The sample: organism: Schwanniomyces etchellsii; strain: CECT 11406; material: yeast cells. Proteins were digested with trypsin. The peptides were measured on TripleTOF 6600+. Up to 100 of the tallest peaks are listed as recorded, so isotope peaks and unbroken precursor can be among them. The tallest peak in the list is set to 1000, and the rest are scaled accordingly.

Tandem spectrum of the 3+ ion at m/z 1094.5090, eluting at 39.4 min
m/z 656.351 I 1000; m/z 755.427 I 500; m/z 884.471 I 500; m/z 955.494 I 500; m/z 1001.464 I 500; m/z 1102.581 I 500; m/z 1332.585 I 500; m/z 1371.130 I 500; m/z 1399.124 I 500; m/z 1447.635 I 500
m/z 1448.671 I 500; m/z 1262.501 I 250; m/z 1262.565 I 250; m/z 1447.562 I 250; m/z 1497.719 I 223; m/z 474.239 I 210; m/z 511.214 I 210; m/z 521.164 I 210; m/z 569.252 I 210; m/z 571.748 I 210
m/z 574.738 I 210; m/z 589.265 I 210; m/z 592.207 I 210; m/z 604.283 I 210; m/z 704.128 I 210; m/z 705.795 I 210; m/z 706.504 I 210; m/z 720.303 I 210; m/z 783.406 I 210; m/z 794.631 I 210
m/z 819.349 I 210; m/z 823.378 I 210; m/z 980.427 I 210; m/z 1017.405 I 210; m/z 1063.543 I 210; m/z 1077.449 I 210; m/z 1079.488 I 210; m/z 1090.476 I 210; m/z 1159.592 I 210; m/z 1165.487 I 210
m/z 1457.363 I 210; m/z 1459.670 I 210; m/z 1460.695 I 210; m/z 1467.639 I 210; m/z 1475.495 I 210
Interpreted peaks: 656.351 -> y5; 755.427 -> y6 +V; 884.471 -> y7 +E; 955.494 -> y8 +A; 1102.581 -> y9 +F; 1159.592 -> y10 +G; 1459.670 -> y13 +NAD; 1399.124 -> y26^2+; 1332.585 -> b15; 1447.635 -> b16 +D
Call: LGLSGGGDM[+15.9949]AGSEIADFVENADGFAEVFPQHK
Probability: 90%
Modifications: oxidation on M9 | Calculated monoisotopic mass: 3280.4983 Da | Intensity explained: 37% | Backbone bonds with an ion: 10 of 31 | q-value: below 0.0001 | Measured neutral mass: 3280.505 Da | Stretches of unproven order: L1-G6, G7-A15, F17-E19, N20-D22, F28-K32